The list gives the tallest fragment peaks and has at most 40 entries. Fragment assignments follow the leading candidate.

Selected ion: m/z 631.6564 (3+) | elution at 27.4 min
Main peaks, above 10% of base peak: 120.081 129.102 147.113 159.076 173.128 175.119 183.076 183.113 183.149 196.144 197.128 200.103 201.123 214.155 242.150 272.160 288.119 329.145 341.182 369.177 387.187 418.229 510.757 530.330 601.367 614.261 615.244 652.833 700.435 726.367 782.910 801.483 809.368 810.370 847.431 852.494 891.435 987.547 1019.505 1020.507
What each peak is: immonium F (120.08), y(1)-H2O (129.10), y(1) (147.11), b(2)-NH3 (183.08), b(2) (200.10), b(3) (329.15), y(4) (418.23), y(12)^2 (652.83), y(13)^2 (726.37), y(14)^2 (782.91), y(15)^2 (847.43), y(8) (852.49)
Candidate sequences: {"AQQ(deam)LFDEAHAHLIAAEK": "tentative, 60%", "AQQ(deam)LFDEAHAHLLAAEK": "doubtful, 25%"}
I/L variants: identical fragment masses.
Measured neutral mass: 1891.947 Da

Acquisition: The sample analysed here came from Legionella pneumophila. The protease used was trypsin. Which instrument and fragmentation? Q Exactive and HCD.